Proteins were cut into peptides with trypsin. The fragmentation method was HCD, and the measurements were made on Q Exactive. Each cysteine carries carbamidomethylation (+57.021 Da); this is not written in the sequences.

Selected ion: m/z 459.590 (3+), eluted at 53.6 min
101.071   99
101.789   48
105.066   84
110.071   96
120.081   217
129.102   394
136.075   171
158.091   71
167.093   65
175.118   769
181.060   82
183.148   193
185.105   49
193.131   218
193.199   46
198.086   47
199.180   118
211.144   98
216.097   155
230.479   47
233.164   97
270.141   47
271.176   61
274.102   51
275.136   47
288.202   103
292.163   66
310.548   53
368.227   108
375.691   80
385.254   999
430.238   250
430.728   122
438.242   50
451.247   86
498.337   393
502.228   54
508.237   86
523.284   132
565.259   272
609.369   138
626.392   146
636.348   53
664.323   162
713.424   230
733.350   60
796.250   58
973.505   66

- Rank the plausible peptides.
  KYSEGVSQLPLR
Estimated probability: 99%

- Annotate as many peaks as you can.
  imm Q (101.071); imm Y (136.075); y1-NH3 (158.091); y1 (175.118); LP-CO internal (183.148); y3++ (193.131); SQ-H2O internal (198.086); LP internal (211.144); SQ internal (216.097); y2-NH3 (271.176); SEG internal (274.102); b2-NH3 (275.136); y2 (288.202); b2 (292.163); y3-NH3 (368.227); y3 (385.254); y4 (498.337); b4 (508.237); b5 (565.259); y5-NH3 (609.369); y5 (626.392); b6 (664.323); y6 (713.424); b7-H2O (733.350)

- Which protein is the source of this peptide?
  Bifunctional phosphoribosylaminoimidazolecarboxamide formyltransferase/IMP cyclohydrolase (DASC09_018750, A0AAV5QJJ6, Saccharomycopsis crataegensis), residues 193 to 204.